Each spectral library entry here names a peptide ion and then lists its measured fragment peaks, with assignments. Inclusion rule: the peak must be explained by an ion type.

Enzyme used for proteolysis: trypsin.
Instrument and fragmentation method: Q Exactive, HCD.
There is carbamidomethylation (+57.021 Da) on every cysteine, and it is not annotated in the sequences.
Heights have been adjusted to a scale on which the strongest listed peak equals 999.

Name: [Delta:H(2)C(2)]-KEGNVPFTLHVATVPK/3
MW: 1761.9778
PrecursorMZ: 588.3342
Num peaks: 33
120.081 436 imm. F
127.123 64 a(1)+
129.102 999 y(1)-H2O+
130.087 302 y(1)-NH3+
147.113 522 y(1)+
155.118 255 b(1)+
187.144 118 int TL-CO
215.139 98 int TL
217.134 85 int PF-CO
226.155 195 y(2)-H2O+
237.137 136 int HV
244.166 799 y(2)+
245.129 75 int PF
249.160 65 y(5)-H2O++
328.166 101 int PFT-H2O
346.177 66 int PFT
438.199 140 b(4)-NH3+
455.226 109 b(4)+
515.323 61 y(5)+
526.299 135 a(5)+
537.265 239 b(5)-NH3+
554.295 386 b(5)+
566.794 115 b(10)-NH3++
575.309 220 b(10)++
596.320 65 int PFTLH
624.844 96 b(11)++
646.371 65 y(12)-NH3++
695.390 69 int PFTLHV
701.879 99 b(13)-H2O++
881.454 68 b(8)-H2O+
899.457 61 b(8)+
995.521 80 b(9)-NH3+
1012.549 175 b(9)+
Certainty: highly likely, 85%

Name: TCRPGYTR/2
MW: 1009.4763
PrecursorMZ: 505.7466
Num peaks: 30
133.043 54 imm. C(cam)
136.076 999 imm. Y
155.082 110 int PG
157.109 44 y(1)-H2O+
158.093 138 y(1)-NH3+
175.119 455 y(1)+
234.091 69 a(2)+
237.123 197 int YT-CO
247.107 58 int YT-H2O
259.140 76 y(2)-NH3+
262.086 151 b(2)+
265.118 62 int YT
297.156 50 y(5)++
318.145 49 int PGY
366.693 58 y(6)-NH3++
375.206 48 y(6)++
390.195 91 a(3)+
401.158 46 b(3)-NH3+
418.186 155 b(3)+
446.709 42 y(7)-NH3++
455.222 65 y(7)++
496.251 95 y(4)+
497.236 49 precursor-NH3++
572.258 71 b(5)+
576.278 109 y(5)-NH3+
593.305 939 y(5)+
707.327 109 a(6)+
732.379 137 y(6)-NH3+
735.324 78 b(6)+
892.410 75 y(7)-NH3+
Certainty: almost certain, 99%